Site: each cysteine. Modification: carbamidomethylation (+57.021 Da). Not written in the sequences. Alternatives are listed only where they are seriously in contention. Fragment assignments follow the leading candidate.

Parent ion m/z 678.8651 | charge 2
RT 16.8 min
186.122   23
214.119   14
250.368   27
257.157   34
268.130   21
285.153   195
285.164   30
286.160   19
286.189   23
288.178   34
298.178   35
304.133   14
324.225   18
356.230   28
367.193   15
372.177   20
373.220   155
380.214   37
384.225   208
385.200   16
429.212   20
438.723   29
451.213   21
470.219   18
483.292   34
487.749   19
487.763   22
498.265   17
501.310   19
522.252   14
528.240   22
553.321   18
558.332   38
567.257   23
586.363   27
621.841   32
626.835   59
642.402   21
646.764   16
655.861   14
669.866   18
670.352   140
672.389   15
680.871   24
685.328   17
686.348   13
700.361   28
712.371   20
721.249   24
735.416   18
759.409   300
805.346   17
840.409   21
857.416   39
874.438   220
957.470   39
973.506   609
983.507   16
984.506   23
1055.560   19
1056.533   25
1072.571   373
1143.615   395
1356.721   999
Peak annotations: y_3 +PTR = 373.220; y_4 +K = 501.310; y_5 +G = 558.332; y_6 +N = 672.389; y_7 +S = 759.409; y_7 2+ = 380.214; y_8 +D = 874.438; y_9 +V = 973.506; y_10 +V = 1072.571; y_11 +A = 1143.615; y_12 2+ +V = 621.841; b_2 +NV = 214.119; b_3 +A = 285.153; b_4 +V = 384.225; b_5 +V = 483.292; b_10 = 984.506; y_8-NH3 = 857.416; y_8-NH3 2+ = 429.212; y_10-NH3 = 1055.560; b_3-NH3 = 268.130; b_4-NH3 = 367.193; a_2 = 186.122; a_3 = 257.157; a_4 = 356.230; parent-H2O 2+ = 669.866; parent-NH3 2+ = 670.352; parent = 1356.721
Interpretation: NVAVVDSNGKPTR
Assignment confidence: very strong, 99%
Could also be: nothing close
Modifications: none
Molecular formula: C56H97N19O20
Calculated monoisotopic mass: 1355.7157 Da
Precursor mass error: -0.1 ppm
Matched intensity: 83%
Bond coverage: 10 of 12
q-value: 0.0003
From protein: Large ribosomal subunit protein uL24 (rplX, B8H4E5)
Position in protein: 69-81
Observed mass: 1355.716 Da
Termini: one end was not made by the enzyme

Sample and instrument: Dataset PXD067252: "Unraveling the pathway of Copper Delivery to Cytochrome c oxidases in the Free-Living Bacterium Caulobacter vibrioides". The sample derives from Caulobacter vibrioides NA1000. Experimental condition: strain: NA1000; material: whole cells. enzyme=trypsin. The measurements were made on timsTOF Pro.